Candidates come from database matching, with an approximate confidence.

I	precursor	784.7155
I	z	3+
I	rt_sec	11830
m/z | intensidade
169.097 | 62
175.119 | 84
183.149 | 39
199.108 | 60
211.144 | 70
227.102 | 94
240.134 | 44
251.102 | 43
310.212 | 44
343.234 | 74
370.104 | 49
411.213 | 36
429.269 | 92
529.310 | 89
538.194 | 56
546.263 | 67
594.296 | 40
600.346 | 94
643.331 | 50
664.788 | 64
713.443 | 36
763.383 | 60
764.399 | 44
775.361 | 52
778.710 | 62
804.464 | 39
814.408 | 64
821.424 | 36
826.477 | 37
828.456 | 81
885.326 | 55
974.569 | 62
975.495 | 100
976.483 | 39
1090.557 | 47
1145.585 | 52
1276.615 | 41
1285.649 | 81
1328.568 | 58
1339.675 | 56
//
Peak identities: {"y3 +PVK": 343.234, "y11": 1285.649, "y11++": 643.331, "y12-NH3": 1339.675, "b3-NH3": 370.104, "b5-NH3": 538.194, "p-H2O+++": 778.710}
Likeliest peptide: QPC[Carboxymethyl]PAAQELAPSEDRNPFPVK
Assignment confidence: 0.60
Runners-up: other 0.40

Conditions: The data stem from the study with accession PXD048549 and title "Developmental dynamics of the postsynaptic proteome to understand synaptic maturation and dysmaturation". Organisms in this study: Callithrix jacchus and Mus musculus. The sample: health: normal; time: adult; extract: postsynaptic density fraction. Protease: trypsin. MS/MS on Q Exactive HF-X, fragmentation by HCD.